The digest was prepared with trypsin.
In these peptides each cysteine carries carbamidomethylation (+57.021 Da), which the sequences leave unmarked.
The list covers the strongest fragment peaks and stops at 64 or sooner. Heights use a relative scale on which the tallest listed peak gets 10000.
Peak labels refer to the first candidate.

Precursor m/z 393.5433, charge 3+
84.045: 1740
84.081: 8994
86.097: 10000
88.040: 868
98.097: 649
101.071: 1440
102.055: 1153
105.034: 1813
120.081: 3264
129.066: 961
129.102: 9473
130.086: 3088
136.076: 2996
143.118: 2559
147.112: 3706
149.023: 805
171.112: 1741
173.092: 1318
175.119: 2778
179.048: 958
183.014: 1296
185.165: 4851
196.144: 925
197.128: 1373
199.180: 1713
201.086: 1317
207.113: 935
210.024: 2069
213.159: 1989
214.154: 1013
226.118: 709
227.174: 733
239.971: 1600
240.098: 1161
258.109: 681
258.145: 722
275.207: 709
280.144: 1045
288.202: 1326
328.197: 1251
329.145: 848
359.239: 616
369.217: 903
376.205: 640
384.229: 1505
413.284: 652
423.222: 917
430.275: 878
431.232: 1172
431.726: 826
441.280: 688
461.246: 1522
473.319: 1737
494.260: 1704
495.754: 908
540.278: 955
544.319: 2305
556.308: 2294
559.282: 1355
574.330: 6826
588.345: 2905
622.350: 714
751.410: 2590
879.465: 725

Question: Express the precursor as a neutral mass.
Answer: The calculation (m/z − 1.00728) × 3 returns 1177.608 Da.

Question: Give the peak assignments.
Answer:
y1	175.119
y2	288.202
y4	473.319
y5	588.345
y6	751.410
y6++	376.205
y7	879.465
y9++	540.278
b2	171.112
y7-NH3++	431.726
y8-H2O++	495.754
a2	143.118
internal AEQ	329.145
immonium E-H2O	84.045
immonium K-NH3	84.081
immonium L/I	86.097
immonium Q	101.071
immonium E	102.055
immonium Y	136.076

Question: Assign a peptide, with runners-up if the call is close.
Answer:
1) VAEQYN(+0.98)GKLR [very strong, 99%]